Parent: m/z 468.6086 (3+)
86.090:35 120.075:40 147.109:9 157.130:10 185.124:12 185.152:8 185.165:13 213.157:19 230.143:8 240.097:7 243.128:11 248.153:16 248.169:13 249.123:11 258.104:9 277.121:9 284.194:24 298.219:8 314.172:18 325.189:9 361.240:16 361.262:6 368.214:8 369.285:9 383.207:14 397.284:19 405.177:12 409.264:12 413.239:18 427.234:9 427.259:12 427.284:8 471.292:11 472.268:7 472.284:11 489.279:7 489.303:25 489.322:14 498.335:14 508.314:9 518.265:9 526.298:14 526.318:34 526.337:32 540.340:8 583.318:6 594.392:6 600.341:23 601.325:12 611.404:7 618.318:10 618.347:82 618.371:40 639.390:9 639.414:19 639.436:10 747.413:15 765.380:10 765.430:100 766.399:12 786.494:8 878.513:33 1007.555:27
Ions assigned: 185.165 [a2], 213.157 [b2], 284.194 [b3], 314.172 [internal ALE], 361.240 [y3], 369.285 [a4], 383.207 [y6^2], 397.284 [b4], 405.177 [internal FEQ], 471.292 [y4-18], 472.284 [y4-17], 489.303 [y4], 508.314 [b5-18], 518.265 [internal LFEQ], 526.318 [b5], 600.341 [y5-18], 601.325 [y5-17], 618.347 [y5], 639.414 [b6], 747.413 [y6-18], 878.513 [y7], 1007.555 [y8]
ID: VLALELFEQITK (prob. 99%)
Modifications: none; Chemical formula: C66H110N14O19; Theoretical neutral mass: 1402.8072 Da; Precursor error: -2.3 ppm; Bonds covered: 8 of 11; Protein match: Interferon-induced, double-stranded RNA-activated protein kinase (EIF2AK2, P19525); Location: 389-400; Organism: Homo sapiens

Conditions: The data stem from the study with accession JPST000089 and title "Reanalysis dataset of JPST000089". The sample derives from Homo sapiens. Experimental condition: strain: TIG-120; material: dermal fibroblast cells. Digested with trypsin. Instrument for these spectra: TripleTOF 5600.